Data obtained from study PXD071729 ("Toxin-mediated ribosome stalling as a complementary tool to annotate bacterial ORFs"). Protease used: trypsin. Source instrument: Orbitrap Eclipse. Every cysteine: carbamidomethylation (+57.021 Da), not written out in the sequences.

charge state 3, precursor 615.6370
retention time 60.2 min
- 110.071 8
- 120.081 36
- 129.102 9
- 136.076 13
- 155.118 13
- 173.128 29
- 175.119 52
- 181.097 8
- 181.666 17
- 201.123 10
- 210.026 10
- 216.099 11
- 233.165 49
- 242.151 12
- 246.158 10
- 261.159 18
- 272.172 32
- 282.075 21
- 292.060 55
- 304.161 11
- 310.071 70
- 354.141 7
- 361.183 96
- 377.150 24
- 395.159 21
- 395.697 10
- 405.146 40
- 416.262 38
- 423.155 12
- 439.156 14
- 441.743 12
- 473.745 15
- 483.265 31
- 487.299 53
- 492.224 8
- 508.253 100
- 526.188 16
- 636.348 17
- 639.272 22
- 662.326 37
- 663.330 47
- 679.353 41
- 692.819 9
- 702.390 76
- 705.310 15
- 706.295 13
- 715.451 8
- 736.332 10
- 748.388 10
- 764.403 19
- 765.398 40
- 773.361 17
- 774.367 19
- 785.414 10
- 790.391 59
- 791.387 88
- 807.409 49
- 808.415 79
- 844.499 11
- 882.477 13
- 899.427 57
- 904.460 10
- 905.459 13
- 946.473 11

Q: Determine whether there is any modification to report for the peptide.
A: Yes, modified as follows: oxidation on M10.

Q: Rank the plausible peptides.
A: FIISHEGDPM(ox)SQAGIAR (0.99)

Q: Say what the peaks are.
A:
791.387 → b15-H2O 2+
702.390 → y7
899.427 → b8
487.299 → y5
175.119 → y1
233.165 → a2
416.262 → y4
120.081 → Imm-F
261.159 → b2
473.745 → y9 2+
439.156 → int HEGD
882.477 → y9-CH4SO
242.151 → int AGI
441.743 → y9-CH4SO 2+
946.473 → y9
246.158 → y2
736.332 → y14 2+
692.819 → y13 2+
110.071 → Imm-H
354.141 → int SHE